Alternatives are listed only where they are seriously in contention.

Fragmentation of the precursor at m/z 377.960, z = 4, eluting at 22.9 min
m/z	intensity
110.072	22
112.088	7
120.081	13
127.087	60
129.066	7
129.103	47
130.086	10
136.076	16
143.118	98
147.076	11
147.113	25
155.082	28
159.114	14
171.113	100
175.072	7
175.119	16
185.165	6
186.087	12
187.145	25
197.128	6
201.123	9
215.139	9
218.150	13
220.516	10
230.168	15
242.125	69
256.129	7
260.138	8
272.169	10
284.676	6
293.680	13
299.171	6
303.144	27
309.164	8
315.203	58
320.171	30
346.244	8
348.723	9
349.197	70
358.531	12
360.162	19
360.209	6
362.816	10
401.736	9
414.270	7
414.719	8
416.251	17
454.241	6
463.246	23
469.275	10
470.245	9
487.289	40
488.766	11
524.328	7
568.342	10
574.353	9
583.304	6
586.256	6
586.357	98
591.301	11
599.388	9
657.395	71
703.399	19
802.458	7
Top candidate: ITIGQAPTEKGHTR
Certainty: fairly confident, 90%
Modified residues: none
Cleavages seen: 6 of 13
Species: Homo sapiens
Order taken from the database: I1-T2, G4-A6, T8-K10, G11-T13
Fragment annotation:
  110.072 imm. H
  112.088 imm. R-NH3
  175.119 y1
  187.145 a2
  197.128 b2-H2O
  215.139 b2
  309.164 y8^3+
  414.719 y7^2+
  454.241 y8-H2O^2+
  463.246 y8^2+
  470.245 y4
  591.301 y11^2+
Likely also present: VAVATPAK (2+, m/z 378.73): y1 147.113, b2 171.113, y2 218.150, y3 315.203, y4 416.251, y5 487.289, y6 586.357, y7 657.395

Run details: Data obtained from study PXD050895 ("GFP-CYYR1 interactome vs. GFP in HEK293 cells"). The analysed material came from Homo sapiens. The proteins were cleaved with trypsin. These are HCD spectra acquired on Q Exactive HF-X.